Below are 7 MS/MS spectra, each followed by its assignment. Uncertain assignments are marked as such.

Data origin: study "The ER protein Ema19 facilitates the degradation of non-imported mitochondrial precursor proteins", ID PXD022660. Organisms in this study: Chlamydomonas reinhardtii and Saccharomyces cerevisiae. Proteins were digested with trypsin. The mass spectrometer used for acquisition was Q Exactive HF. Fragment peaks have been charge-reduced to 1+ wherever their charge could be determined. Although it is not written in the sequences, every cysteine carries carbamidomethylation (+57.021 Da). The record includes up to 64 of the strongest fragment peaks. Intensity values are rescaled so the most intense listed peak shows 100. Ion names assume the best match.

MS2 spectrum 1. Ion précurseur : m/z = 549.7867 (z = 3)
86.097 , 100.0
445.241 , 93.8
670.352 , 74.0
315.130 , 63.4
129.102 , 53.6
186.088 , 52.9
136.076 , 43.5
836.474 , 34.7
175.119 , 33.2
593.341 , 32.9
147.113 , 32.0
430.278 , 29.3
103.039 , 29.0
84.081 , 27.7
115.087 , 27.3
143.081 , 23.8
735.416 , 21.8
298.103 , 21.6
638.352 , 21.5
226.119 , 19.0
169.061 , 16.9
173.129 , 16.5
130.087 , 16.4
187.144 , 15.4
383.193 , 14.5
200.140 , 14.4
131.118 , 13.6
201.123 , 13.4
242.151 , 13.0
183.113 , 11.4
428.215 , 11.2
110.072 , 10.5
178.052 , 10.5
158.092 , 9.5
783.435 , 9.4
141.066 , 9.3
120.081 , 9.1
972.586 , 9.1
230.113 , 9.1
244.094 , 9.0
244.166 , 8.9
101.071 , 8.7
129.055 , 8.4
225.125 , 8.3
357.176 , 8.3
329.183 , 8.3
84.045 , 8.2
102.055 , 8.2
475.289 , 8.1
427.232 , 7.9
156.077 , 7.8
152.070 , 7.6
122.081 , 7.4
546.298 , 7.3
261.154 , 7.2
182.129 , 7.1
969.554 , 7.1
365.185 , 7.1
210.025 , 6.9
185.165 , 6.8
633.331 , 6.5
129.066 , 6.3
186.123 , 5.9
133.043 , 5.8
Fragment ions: none
Ranking: not identified

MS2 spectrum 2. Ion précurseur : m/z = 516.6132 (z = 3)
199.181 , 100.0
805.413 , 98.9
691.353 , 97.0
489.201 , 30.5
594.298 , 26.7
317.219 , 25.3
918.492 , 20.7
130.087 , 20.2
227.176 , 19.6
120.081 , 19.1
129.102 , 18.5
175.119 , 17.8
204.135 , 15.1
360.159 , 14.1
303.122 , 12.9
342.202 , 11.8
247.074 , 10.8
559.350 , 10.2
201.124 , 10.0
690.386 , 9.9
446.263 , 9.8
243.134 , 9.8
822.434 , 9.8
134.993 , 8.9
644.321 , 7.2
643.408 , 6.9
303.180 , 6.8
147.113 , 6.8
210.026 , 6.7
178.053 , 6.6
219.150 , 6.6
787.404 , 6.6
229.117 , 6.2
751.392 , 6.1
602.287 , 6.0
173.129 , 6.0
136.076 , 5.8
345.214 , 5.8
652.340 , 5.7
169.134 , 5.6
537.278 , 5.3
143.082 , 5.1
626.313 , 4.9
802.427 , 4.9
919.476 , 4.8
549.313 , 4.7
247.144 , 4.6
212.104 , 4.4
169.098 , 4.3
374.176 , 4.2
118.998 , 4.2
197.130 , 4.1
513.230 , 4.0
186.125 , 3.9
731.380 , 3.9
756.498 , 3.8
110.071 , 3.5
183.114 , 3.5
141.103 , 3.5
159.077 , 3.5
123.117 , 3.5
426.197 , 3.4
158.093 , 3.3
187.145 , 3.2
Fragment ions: none
Ranking: not identified

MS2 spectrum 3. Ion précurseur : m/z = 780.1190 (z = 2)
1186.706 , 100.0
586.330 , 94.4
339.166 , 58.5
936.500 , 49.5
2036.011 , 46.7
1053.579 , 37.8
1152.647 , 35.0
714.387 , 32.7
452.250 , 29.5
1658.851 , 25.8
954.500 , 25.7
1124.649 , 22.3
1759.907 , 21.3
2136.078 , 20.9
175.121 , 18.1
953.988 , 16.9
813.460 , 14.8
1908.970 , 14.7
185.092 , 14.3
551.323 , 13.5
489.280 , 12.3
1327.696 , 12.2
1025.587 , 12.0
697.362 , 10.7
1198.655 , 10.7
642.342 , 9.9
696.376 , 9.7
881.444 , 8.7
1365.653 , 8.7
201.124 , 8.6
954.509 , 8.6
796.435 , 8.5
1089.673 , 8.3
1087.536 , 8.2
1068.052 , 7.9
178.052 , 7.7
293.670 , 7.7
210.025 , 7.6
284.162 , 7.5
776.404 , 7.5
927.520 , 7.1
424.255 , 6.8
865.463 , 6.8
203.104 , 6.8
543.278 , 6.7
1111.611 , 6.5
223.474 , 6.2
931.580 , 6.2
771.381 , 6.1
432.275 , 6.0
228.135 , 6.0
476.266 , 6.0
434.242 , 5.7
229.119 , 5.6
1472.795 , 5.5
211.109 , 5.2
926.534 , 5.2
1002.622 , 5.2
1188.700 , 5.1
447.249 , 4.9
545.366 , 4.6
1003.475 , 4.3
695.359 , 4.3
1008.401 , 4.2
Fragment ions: none
Ranking: unknown

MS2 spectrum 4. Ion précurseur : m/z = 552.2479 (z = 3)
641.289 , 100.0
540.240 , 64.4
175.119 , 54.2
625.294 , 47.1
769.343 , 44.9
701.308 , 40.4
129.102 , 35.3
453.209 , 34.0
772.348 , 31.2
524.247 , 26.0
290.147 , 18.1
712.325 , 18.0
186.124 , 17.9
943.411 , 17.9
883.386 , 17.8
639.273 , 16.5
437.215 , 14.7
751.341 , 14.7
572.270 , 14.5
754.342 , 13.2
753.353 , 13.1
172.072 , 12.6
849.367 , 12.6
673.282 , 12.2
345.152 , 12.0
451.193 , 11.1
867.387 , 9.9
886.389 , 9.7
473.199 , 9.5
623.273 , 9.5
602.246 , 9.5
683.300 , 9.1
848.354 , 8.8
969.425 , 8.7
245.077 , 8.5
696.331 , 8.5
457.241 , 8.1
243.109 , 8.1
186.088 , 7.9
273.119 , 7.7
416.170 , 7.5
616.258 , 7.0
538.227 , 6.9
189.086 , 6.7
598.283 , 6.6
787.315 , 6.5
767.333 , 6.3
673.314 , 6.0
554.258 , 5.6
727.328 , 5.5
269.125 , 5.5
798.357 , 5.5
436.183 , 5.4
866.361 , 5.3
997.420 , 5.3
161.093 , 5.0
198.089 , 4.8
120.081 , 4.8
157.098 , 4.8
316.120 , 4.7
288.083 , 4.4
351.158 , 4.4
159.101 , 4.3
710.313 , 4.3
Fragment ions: none
Ranking: unidentified

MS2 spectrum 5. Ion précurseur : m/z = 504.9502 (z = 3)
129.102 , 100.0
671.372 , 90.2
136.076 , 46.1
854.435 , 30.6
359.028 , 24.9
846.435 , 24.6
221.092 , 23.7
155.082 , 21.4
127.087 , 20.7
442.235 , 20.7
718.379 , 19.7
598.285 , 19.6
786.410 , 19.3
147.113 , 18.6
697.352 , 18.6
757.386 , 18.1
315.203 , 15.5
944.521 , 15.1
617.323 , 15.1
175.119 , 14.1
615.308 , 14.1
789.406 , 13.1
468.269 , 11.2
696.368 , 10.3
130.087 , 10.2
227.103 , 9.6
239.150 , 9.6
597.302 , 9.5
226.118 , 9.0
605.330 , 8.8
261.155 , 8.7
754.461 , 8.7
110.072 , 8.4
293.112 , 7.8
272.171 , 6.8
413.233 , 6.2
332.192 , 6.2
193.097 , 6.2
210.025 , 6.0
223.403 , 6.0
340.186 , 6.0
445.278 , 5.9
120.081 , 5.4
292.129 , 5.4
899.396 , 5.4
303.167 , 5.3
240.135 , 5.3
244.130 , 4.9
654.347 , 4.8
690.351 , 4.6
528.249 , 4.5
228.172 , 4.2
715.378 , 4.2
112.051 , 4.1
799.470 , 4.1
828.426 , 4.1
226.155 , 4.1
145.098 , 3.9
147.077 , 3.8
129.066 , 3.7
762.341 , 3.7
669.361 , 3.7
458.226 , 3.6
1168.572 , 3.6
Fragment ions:
129.102 → y1-18
671.372 → y6
598.285 → b5-17
147.113 → y1
697.352 → b6-17
615.308 → b5
696.368 → b6-18
130.087 → y1-17
239.150 → b2-18
597.302 → b5-18
261.155 → y2
413.233 → b7-17^2+
332.192 → y3
340.186 → PEL internal
445.278 → y4
120.081 → b2-18^2+
240.135 → b2-17
244.130 → y2-17
654.347 → y6-17
799.470 → y7
458.226 → KDDV internal
Ranking:
  QKKDDVKPELANK - 99%
Molecular formula: C65H113N19O22; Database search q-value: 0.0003; Taxon: Saccharomyces cerevisiae

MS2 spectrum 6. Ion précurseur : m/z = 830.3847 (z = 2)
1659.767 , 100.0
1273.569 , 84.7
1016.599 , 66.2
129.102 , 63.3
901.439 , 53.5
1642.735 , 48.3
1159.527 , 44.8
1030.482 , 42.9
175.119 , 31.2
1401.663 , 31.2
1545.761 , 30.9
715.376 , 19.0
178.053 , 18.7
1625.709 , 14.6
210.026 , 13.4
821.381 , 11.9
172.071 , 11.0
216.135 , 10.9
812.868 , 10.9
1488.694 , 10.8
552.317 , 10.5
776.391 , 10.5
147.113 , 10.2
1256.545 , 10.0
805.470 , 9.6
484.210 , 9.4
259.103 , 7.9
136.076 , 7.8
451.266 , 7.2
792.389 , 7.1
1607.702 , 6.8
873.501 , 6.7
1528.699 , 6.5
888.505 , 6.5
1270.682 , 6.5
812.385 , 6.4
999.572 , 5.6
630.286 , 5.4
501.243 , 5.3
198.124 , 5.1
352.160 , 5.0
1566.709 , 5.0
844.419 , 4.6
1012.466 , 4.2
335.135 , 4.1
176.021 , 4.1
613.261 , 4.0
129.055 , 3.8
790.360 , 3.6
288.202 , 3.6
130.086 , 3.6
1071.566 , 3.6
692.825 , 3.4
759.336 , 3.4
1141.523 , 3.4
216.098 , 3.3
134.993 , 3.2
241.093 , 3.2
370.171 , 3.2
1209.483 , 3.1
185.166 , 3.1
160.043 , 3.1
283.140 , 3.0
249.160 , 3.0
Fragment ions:
1659.767 → p
1273.569 → y10
901.439 → y7
1159.527 → y9
1030.482 → y8
175.119 → y1
1401.663 → y11
715.376 → y5
821.381 → p-18^2+
172.071 → b2
216.135 → SK internal
1488.694 → y12
552.317 → y4
1256.545 → y10-17
484.210 → b5-17
259.103 → b3
136.076 → Imm-Y
451.266 → y3
1528.699 → y13-17
630.286 → b6
501.243 → b5
198.124 → SK-18 internal
844.419 → y6
1012.466 → y8-18
613.261 → b6-17
288.202 → y2
692.825 → y11-17^2+
1141.523 → y9-18
241.093 → b3-18
370.171 → b4-17
Ranking:
  NGSKNEEGEYTYLR - 99%
Molecular formula: C70H106N20O27; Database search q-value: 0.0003; Taxon: Saccharomyces cerevisiae

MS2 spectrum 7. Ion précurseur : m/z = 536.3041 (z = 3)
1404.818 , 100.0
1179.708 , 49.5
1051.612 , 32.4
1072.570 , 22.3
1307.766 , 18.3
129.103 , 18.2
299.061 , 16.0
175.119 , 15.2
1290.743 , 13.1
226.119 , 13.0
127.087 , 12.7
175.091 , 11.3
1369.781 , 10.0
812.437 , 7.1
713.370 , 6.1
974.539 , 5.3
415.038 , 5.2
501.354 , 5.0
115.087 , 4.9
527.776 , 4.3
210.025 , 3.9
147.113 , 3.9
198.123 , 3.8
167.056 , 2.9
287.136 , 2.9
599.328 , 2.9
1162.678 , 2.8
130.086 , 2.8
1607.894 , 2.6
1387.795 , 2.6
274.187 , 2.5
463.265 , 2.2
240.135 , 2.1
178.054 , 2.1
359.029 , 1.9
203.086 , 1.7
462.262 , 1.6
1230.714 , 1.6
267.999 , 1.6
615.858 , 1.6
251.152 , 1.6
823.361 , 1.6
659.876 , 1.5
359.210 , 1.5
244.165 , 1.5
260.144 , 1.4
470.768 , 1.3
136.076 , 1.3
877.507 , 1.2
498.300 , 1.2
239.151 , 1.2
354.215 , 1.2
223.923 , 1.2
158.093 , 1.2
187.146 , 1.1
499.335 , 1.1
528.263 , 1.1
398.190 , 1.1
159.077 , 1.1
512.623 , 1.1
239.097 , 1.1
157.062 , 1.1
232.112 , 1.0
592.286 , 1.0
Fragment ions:
1404.818 → y13
1179.708 → y11
1051.612 → y10
1307.766 → y12
175.119 → y1
1290.743 → y12-17
226.119 → PQ internal
175.091 → a2
198.123 → PQ-28 internal
1162.678 → y11-17
1387.795 → y13-17
203.086 → b2
354.215 → PQK internal
158.093 → y1-17
499.335 → y4
512.623 → y14^3+
Ranking:
  AMPQKGGNAPRPVKR - 90%
Molecular formula: C68H119N25O18S; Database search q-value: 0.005; Taxon: Saccharomyces cerevisiae